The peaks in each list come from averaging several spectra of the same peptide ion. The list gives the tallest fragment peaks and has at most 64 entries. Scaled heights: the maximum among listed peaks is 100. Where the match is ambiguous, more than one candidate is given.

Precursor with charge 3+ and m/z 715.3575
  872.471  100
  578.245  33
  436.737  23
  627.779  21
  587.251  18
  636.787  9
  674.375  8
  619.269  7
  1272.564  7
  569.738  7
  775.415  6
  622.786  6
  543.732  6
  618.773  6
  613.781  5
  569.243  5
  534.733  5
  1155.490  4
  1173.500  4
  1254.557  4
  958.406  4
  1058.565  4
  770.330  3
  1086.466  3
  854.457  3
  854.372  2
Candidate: STNQHTTTSQSVPTDLSAIR (strong)
Mods: none; Calculated mass: 2143.0505 Da; Matched intensity: 88%; Stretches of unproven order: S1-T7, T8-S9, D15-R20
Annotated peaks: 436.74 y8²⁺, 534.73 b10-H2O²⁺, 543.73 b10²⁺, 578.25 b11-H2O²⁺, 587.25 b11²⁺, 627.78 b12-H2O²⁺, 636.79 b12²⁺, 674.38 y6, 770.33 b7, 775.42 y7, 854.46 y8-H2O, 872.47 y8, 958.41 b9, 1058.57 y10, 1086.47 b10, 1155.49 b11-H2O, 1173.50 b11, 1254.56 b12-H2O, 1272.56 b12

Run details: The sample derives from Zea mays. Fragmentation by CID.